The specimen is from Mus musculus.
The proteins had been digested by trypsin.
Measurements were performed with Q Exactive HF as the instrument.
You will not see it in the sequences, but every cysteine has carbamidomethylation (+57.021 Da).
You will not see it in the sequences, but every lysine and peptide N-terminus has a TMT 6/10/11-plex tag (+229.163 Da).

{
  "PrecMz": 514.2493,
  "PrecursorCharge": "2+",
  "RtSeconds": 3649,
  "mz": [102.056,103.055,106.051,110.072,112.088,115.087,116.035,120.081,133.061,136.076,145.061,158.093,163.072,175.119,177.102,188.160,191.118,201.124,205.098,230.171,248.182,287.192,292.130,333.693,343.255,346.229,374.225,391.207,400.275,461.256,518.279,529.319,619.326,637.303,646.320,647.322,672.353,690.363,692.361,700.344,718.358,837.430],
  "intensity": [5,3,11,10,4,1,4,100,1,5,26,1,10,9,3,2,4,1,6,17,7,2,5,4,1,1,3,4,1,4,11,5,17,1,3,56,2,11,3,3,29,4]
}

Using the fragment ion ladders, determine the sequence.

Precursor m/z 514.2493 at 2+ works out to 1026.484 Da neutral mass.

We read the b series from the N-terminus, starting from a proton (1.007):
b1 287.192: +286.185 = G with the terminal +229.16
b2 374.225: +87.033 = S
b3 461.256: +87.031 = S
b4 518.279: +57.023 = G
b5 647.322: +129.043 = E
b6 718.358: +71.036 = A
Spacing between the final b ion and MH+ minus water: 291.12 = maybe Q + Y; order not shown

What the steps support is GSSGEA[291.12]; they leave the rest open.

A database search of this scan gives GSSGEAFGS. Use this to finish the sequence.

- FGS: calculated 291.122, observed 291.12
The peptide's calculated mass is 1026.482 Da.

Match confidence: confident, 99%
Annotation: y1 at 106.051, y2 at 163.072, b1 at 287.192, b2 at 374.225, b3 at 461.256, b4 at 518.279, b5 at 647.322, b6 at 718.358, y2-H2O at 145.061, y3-H2O at 292.130, b6-H2O at 700.344, a2 at 346.229, a5 at 619.326, a6 at 690.363, internal FG-CO at 177.102, internal FG at 205.098, imm. E at 102.056, imm. F at 120.081, whole tag at 230.171